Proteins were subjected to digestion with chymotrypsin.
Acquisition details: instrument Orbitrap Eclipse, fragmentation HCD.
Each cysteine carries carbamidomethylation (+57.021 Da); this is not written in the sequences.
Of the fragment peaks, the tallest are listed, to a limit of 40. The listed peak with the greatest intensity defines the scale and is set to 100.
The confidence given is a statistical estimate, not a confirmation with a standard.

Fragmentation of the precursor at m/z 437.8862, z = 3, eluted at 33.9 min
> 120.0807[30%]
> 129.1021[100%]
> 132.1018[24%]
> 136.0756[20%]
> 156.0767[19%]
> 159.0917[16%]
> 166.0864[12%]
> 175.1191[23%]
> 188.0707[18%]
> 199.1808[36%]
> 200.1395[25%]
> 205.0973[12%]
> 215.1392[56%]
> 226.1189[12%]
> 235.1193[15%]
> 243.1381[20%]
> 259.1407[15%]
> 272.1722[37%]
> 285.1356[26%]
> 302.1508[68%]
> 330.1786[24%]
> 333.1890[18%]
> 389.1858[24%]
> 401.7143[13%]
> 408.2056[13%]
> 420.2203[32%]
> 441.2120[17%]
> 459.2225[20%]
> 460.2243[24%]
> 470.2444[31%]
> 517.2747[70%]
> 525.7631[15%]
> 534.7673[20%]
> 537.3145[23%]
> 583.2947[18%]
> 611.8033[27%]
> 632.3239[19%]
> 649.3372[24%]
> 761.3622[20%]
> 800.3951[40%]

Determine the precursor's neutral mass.
The neutral mass is 1310.637 Da, from (m/z − 1.00728) × 3.

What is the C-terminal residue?
The residue is arginine (R).

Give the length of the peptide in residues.
12 residues in total.

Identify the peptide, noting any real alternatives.
  NLFHPADPSASR (0.99)

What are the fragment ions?
120.0807 (immonium F) | 175.1191 (y1) | 200.1395 (a2) | 259.1407 (y5(2+)) | 333.1890 (y3) | 389.1858 (b7-H2O(2+)) | 420.2203 (y4) | 460.2243 (y9-H2O(2+)) | 517.2747 (y5) | 800.3951 (y8)